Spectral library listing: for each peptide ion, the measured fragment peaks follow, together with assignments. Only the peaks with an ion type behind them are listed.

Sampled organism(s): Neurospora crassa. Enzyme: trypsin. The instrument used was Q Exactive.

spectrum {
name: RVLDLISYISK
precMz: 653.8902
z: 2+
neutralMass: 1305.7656
m/e Abundance ion
129.102 0.739 y1-H2O
130.087 0.300 y1-NH3
136.076 1.000 imm Y
147.113 0.370 y1
201.123 0.092 internal-IS
216.134 0.124 y2-H2O
234.145 0.474 y2
347.228 0.084 y3
484.290 0.241 b4
597.378 0.159 b5
710.463 0.092 b6
779.480 0.203 b7-H2O
797.489 0.220 b7
932.558 0.208 a8
960.552 0.259 b8
}
Chance of being right: 99%

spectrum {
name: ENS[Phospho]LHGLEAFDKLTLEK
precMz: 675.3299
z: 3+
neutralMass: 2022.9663
m/e Abundance ion
102.056 0.328 a1
110.072 0.456 imm H
120.081 0.786 imm F
129.103 1.000 y1-H2O
130.087 0.458 y1-NH3
143.118 0.114 internal-GL-CO
147.113 0.509 y1
171.113 0.084 internal-GL
187.144 0.091 internal-LT-CO
195.089 0.089 internal-HG
215.139 0.145 internal-LT
226.083 0.092 b2-H2O
244.131 0.100 internal-DK
258.145 0.233 y2-H2O
276.156 0.175 y2
344.183 0.132 internal-TLE
389.240 0.081 y3
490.287 0.231 y4
603.375 0.181 y5
731.468 0.099 y6
846.500 0.153 y7
993.564 0.082 y8
}
Chance of being right: 99%